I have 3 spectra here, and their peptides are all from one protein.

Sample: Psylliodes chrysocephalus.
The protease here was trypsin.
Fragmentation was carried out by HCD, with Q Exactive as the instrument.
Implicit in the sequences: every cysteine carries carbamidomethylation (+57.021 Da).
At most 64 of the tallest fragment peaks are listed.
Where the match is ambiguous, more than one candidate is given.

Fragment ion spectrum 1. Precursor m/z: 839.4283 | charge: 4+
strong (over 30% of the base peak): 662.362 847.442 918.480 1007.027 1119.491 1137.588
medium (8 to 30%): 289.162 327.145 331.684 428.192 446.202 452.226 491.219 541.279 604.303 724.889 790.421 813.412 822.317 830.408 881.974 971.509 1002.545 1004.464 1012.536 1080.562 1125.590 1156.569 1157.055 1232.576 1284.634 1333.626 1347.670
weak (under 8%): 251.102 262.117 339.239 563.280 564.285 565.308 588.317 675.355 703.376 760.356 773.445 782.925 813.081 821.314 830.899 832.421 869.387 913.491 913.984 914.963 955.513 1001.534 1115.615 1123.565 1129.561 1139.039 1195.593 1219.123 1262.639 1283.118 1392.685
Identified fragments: 289.162 y2, 452.226 y3, 565.308 y4, 662.362 y5, 331.684 y5++, 790.421 y6, 847.442 y7, 918.480 y8, 541.279 y9++, 1195.593 y10, 1284.634 y23++, 251.102 b2, 1012.536 b10, 588.317 b11++, 1262.639 b12, 914.963 b17++, 971.509 b18++, 1007.027 b19++, 1080.562 b20++, 1137.588 b21++, 1219.123 b22++, 813.081 b22+++, 830.408 y7-NH3, 262.117 FN internal, 339.239 PIK internal, 813.412 b22+++ isotope
Shortlist:
1) YSPTPIKPGAYSPRPSEIAFNYAGQPIYNR: firm

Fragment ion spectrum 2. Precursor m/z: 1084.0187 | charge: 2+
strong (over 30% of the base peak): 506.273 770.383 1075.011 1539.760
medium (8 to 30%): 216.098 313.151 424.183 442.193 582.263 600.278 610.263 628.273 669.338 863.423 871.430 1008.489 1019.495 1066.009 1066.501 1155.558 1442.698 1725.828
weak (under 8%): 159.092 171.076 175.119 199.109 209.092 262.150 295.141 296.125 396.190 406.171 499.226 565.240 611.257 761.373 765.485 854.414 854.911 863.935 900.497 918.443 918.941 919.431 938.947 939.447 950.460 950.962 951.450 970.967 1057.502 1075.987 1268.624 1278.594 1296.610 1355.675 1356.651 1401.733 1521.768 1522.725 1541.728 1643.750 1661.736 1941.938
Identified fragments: 175.119 y1, 262.150 y2, 506.273 y4, 669.338 y5, 770.383 y6, 871.430 y7, 1008.489 y8, 1155.558 y9, 1355.675 y11, 1442.698 y12, 1539.760 y13, 1725.828 y14, 863.423 y14++, 970.967 y16++, 1019.495 y17++, 442.193 b4, 628.273 b5, 1296.610 b11, 1522.725 y13-NH3, 761.373 y13-H2O++, 854.911 y14-NH3++, 918.443 y15-H2O++, 918.941 y15-NH3++, 209.092 b2-H2O, 296.125 b3-H2O, 424.183 b4-H2O, 610.263 b5-H2O, 1278.594 b11-H2O, 1643.750 b14-H2O, 199.109 a2, 600.278 a5, 1075.011 precursor-H2O++, 216.098 SQ internal, 295.141 PSQ-H2O internal, 313.151 PSQ internal, 499.226 PSQW internal, 159.092 immonium W
Shortlist:
1) EPSQWPSSIFHTTYPFSR: firm

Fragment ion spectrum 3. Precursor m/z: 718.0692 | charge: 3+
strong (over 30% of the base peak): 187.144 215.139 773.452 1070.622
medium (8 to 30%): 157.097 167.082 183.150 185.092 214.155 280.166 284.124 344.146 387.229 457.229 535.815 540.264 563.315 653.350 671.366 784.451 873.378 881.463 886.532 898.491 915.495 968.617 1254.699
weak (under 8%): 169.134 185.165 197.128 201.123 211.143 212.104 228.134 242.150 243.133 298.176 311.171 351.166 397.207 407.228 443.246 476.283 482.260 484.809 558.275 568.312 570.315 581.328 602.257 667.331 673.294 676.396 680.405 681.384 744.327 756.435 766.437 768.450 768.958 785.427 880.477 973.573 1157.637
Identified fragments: 476.283 y4, 563.315 y5, 676.396 y6, 773.452 y7, 387.229 y7++, 886.532 y8, 973.573 y9, 1070.622 y10, 535.815 y10++, 1157.637 y11, 1254.699 y12, 215.139 b2, 443.246 b4, 558.275 b5, 671.366 b6, 784.451 b7, 898.491 b8, 756.435 y7-NH3, 570.315 y11-H2O++, 197.128 b2-H2O, 540.264 b5-H2O, 653.350 b6-H2O, 766.437 b7-H2O, 880.477 b8-H2O, 881.463 b8-NH3, 187.144 a2, 157.097 PS-CO internal, 167.082 PS-H2O internal, 183.150 LP-CO internal, 185.092 PS internal, 201.123 SL internal, 211.143 LP internal, 212.104 NP internal, 228.134 LN internal, 280.166 PSL-H2O internal, 298.176 PSL internal, 344.146 LDD internal, 457.229 LLDD internal, 482.260 PSPSL internal
Shortlist:
1) TLLDDLLNPSPSLPLSSITR: firm

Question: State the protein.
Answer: Myofilin (PSYICH_LOCUS15409, A0A9P0D7X3).

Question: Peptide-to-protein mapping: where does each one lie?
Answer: EPSQWPSSIFHTTYPFSR (140-157), YSPTPIKPGAYSPRPSEIAFNYAGQPIYNR (206-235), TLLDDLLNPSPSLPLSSITR (243-262).

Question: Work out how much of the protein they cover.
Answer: They account for 68 of the protein's 313 residues (22%).